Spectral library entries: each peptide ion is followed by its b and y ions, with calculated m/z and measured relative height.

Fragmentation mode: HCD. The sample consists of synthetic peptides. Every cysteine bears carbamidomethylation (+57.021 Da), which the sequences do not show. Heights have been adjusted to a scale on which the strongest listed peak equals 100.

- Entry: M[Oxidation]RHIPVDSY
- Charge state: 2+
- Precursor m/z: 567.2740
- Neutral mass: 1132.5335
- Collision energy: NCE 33
(554.287) 100 b4
(580.261) 33 y5
(433.221) 32 b7²⁺
(182.081) 22 y1
(269.113) 20 y2
(441.203) 19 b3
(326.173) 18 b5²⁺
(865.435) 14 b7
(277.647) 12 b4²⁺
(375.708) 12 b6²⁺
(750.408) 10 b6
(476.737) 8 b8²⁺
(304.144) 5 b2
(384.140) 4 y3
(952.467) 4 b8
(693.345) 2 y6
(651.340) 1 b5
(483.209) 1 y4

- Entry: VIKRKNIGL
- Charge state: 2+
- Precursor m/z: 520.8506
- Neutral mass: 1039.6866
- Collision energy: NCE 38
(828.541) 100 y7
(471.316) 28 y8²⁺
(426.793) 28 b7²⁺
(414.774) 26 y7²⁺
(739.494) 24 b6
(941.625) 24 y8
(455.303) 15 b8²⁺
(189.123) 15 y2
(370.250) 13 b6²⁺
(700.446) 13 y6
(625.451) 11 b5
(213.160) 10 b2
(132.102) 10 y1
(909.599) 6 b8
(852.578) 4 b7

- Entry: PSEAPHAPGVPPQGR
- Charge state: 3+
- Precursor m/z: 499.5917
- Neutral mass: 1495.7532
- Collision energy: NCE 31
(554.305) 100 y5
(310.145) 83 b6²⁺
(807.447) 74 y8
(277.656) 56 y5²⁺
(700.357) 42 y14²⁺
(404.227) 30 y8²⁺
(457.252) 30 y4
(345.664) 29 b7²⁺
(185.092) 23 b2
(690.321) 23 b7
(175.119) 23 y1
(482.225) 19 b5
(422.701) 18 b9²⁺
(472.235) 18 b10²⁺
(710.394) 17 y7
(943.463) 13 b10
(556.802) 11 y11²⁺
(878.484) 10 y9
(385.172) 10 b4
(619.283) 9 b6
(592.320) 8 y12²⁺
(656.841) 8 y13²⁺
(569.288) 7 b12²⁺
(508.275) 7 y10²⁺

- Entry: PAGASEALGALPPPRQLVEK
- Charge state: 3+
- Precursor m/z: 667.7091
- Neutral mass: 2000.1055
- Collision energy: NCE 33
(1063.626) 100 y9
(532.317) 74 y9²⁺
(825.410) 55 b10
(169.097) 28 b2
(966.573) 25 y8
(226.119) 23 b3
(147.113) 18 y1
(297.156) 17 b4
(754.373) 17 b9
(584.267) 14 b7
(917.015) 14 y18²⁺
(952.534) 13 y19²⁺
(483.790) 13 y8²⁺
(652.888) 12 y12²⁺
(852.986) 10 y16²⁺
(697.352) 9 b8
(1304.769) 9 y12
(1176.710) 8 y10
(513.230) 8 b6
(709.430) 7 y13²⁺
(938.494) 6 b11
(276.155) 6 y2
(869.520) 5 y7
(744.948) 5 y14²⁺
(588.859) 5 y10²⁺
(888.504) 5 y17²⁺
(375.224) 4 y3
(384.188) 3 b5

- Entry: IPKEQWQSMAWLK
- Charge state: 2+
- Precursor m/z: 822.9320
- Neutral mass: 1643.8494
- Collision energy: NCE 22
(766.390) 100 y12²⁺
(717.864) 78 y11²⁺
(1306.625) 19 y10
(735.386) 16 y6
(749.879) 16 b12²⁺
(1177.582) 10 y9
(339.239) 10 b3
(260.197) 9 y2
(863.444) 8 y7
(693.337) 7 b11²⁺
(468.282) 7 b4
(147.113) 6 y1

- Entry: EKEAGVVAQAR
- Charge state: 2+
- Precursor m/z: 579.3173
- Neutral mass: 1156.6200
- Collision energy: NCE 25
(900.490) 100 y9
(771.447) 70 y8
(700.410) 69 y7
(544.320) 53 y5
(387.187) 33 b3
(445.252) 31 y4
(514.796) 26 y10²⁺
(643.389) 17 y6
(458.225) 15 b4
(258.145) 15 b2
(614.314) 11 b6
(374.215) 8 y3
(713.383) 7 b7
(246.156) 5 y2
(175.119) 5 y1
(515.246) 4 b5
(784.420) 2 b8
(912.479) 2 b9
(983.516) 1 b10

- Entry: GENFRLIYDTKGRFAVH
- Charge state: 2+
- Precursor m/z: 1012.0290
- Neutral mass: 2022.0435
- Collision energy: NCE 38
(156.077) 100 y1
(1209.590) 56 b10
(814.468) 50 y7
(1108.542) 36 b9
(301.114) 24 b3
(255.145) 18 y2
(915.516) 15 y8
(884.960) 12 b15²⁺
(775.907) 12 b13²⁺
(187.071) 12 b2
(1193.606) 11 y10
(604.284) 11 b5
(934.494) 8 b16²⁺
(686.373) 7 y6
(1306.690) 6 y11
(993.515) 6 b8
(326.182) 5 y3
(697.857) 5 b12²⁺
(830.452) 5 b7
(473.251) 5 y4
(1419.774) 5 y12
(1337.685) 5 b11
(717.368) 4 b6
(669.346) 4 b11²⁺

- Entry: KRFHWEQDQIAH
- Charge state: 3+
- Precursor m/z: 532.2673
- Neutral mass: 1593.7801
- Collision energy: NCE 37
(156.077) 100 y1
(564.273) 35 b8²⁺
(227.114) 31 y2
(569.331) 30 b4
(628.302) 28 b9²⁺
(442.730) 15 b6²⁺
(378.209) 12 b5²⁺
(285.169) 11 b4²⁺
(506.759) 10 b7²⁺
(1127.538) 7 b8
(755.410) 6 b5
(583.283) 6 y5
(884.453) 6 b6
(340.198) 6 y3
(285.203) 5 b2
(840.385) 4 y7
(711.342) 4 y6
(1255.597) 3 b9
(432.272) 3 b3
(684.844) 3 b10²⁺
(468.257) 2 y4
(720.363) 2 b11²⁺
(1012.511) 1 b7
(1026.464) 1 y8
(582.265) 1 y9²⁺

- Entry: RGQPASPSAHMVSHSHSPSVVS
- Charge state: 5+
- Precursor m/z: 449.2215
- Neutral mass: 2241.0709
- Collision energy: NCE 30
(342.188) 100 b3
(106.050) 55 y1
(585.609) 35 b17³⁺
(495.249) 23 b10²⁺
(646.971) 20 b19³⁺
(852.432) 19 b9
(597.310) 18 b6
(510.278) 15 b5
(560.769) 15 b11²⁺
(205.118) 13 y2
(299.159) 12 b6²⁺
(765.865) 11 b15²⁺
(877.911) 10 b17²⁺
(220.124) 10 b4²⁺
(834.395) 10 b16²⁺
(556.599) 9 b16³⁺
(610.304) 6 b12²⁺
(722.349) 5 b14²⁺
(255.643) 5 b5²⁺
(617.960) 4 b18³⁺
(214.130) 4 b2

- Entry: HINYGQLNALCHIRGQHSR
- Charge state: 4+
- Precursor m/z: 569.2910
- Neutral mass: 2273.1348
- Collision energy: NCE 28
(724.868) 100 y12²⁺
(713.337) 55 b6
(575.786) 46 y9²⁺
(781.410) 45 y13²⁺
(632.328) 45 y10²⁺
(667.847) 44 y11²⁺
(585.278) 19 b5
(675.338) 19 y17³⁺
(528.257) 18 b4
(826.421) 16 b7
(521.276) 16 y13³⁺
(251.150) 13 b2
(293.143) 13 b5²⁺
(357.172) 12 b6²⁺
(175.119) 12 y1
(637.324) 11 y16³⁺
(483.581) 10 y12³⁺
(495.771) 9 y8²⁺
(873.950) 9 y15²⁺
(445.567) 9 y11³⁺
(506.254) 8 b9²⁺
(413.714) 7 b7²⁺
(584.290) 6 y5

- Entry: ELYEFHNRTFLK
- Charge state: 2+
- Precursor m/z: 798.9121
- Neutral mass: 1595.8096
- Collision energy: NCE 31
(677.849) 100 y10²⁺
(915.516) 98 y7
(243.134) 96 b2
(1062.584) 85 y8
(669.317) 84 b10²⁺
(778.457) 77 y6
(725.859) 66 b11²⁺
(147.113) 65 y1
(1191.627) 62 y9
(596.317) 50 y9²⁺
(260.197) 47 y2
(531.796) 46 y8²⁺
(595.783) 40 b9²⁺
(406.197) 39 b3
(1354.690) 38 y10
(734.391) 38 y11²⁺
(535.240) 29 b4
(1337.627) 24 b10
(664.414) 24 y5
(458.262) 20 y7²⁺
(407.265) 18 y3
(819.367) 17 b6
(1450.711) 17 b11
(545.259) 13 b8²⁺
(508.313) 11 y4
(933.410) 10 b7
(1190.559) 7 b9
(1089.511) 7 b8
(682.308) 6 b5

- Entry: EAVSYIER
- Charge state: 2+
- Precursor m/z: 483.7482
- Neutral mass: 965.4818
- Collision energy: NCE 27
(667.341) 100 y5
(417.246) 47 y3
(580.309) 42 y4
(201.087) 32 b2
(766.409) 24 y6
(304.162) 19 y2
(175.119) 11 y1
(383.708) 5 y6²⁺
(334.174) 5 y5²⁺
(300.155) 4 b3
(290.658) 3 y4²⁺
(837.446) 2 y7
(387.187) 1 b4
(419.227) 1 y7²⁺
(550.251) 1 b5

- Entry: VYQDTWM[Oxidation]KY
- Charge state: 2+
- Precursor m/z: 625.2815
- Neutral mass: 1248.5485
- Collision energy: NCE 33
(310.176) 100 y2
(457.212) 90 y3
(859.365) 86 y6
(987.424) 64 y7
(263.139) 56 b2
(744.339) 50 y5
(643.291) 40 y4
(1150.487) 32 y8
(182.081) 20 y1
(391.198) 10 b3
(575.747) 9 y8²⁺
(494.216) 8 y7²⁺

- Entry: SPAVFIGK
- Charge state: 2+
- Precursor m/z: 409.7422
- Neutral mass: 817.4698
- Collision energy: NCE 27
(366.226) 100 y7²⁺
(634.392) 64 y6
(185.092) 29 b2
(464.287) 27 y4
(563.355) 24 y5
(147.113) 22 y1
(204.134) 18 y2
(256.129) 16 b3
(317.218) 10 y3
(731.445) 9 y7
(355.198) 5 b4